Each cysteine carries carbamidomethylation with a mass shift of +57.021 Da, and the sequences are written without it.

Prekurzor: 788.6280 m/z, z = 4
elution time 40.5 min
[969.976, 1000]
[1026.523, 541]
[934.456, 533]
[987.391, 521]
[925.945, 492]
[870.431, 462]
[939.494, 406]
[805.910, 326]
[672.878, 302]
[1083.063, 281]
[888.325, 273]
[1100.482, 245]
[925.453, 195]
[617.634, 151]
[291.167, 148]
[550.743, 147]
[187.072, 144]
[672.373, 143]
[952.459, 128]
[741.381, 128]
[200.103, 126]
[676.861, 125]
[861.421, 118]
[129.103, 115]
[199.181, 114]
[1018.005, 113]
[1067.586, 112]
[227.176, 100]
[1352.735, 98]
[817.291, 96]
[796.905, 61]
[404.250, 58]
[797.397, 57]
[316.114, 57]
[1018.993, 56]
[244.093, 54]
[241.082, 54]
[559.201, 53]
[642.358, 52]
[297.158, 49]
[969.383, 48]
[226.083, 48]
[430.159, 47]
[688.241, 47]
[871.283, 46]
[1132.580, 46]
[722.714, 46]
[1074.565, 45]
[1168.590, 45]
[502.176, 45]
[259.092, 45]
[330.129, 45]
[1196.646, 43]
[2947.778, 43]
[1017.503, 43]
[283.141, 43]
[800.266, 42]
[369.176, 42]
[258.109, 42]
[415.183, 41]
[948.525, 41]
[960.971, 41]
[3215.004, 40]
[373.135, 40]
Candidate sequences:
* ADENEEEAVILAQEEEGVEKPAETHLSGK (0.99)
Mods: none; Elemental formula: C132H211N35O54; Bond coverage: 21 of 28; Protein match: DDRGK domain-containing protein 1 (DDRGK1, Q96HY6); Location: 88-116; Order not fixed by the main ion series: A1-D2, G17-V18, P21-E23, T24-H25, S27-K29
Annotated peaks:
291.17 y3
404.25 y4
642.36 y6
939.49 y9
1067.59 y10
1196.65 y11
1352.74 y13
676.86 y13^2+
741.38 y14^2+
805.91 y15^2+
870.43 y16^2+
934.46 y17^2+
969.98 y18^2+
1026.52 y19^2+
1083.06 y20^2+
1132.58 y21^2+
187.07 b2
316.11 b3
430.16 b4
559.20 b5
688.24 b6
817.29 b7
888.33 b8
987.39 b9
1100.48 b10
129.10 y1-H2O
796.91 y15-H2O^2+
797.40 y15-NH3^2+
861.42 y16-H2O^2+
925.45 y17-H2O^2+
925.95 y17-NH3^2+
960.97 y18-H2O^2+
1017.50 y19-H2O^2+
1018.01 y19-NH3^2+
1074.57 y20-NH3^2+
800.27 b7-NH3
871.28 b8-NH3
969.38 b9-H2O
199.18 IL-CO internal
200.10 AQ internal
226.08 EN-H2O internal
227.18 IL internal
241.08 EE-H2O internal
244.09 EN internal
258.11 QE internal
259.09 EE internal
330.13 EEA internal
373.14 ENE internal
415.18 EEGV internal
502.18 ENEE internal

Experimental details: Sample organism: Homo sapiens. Method used for fragmentation: HCD.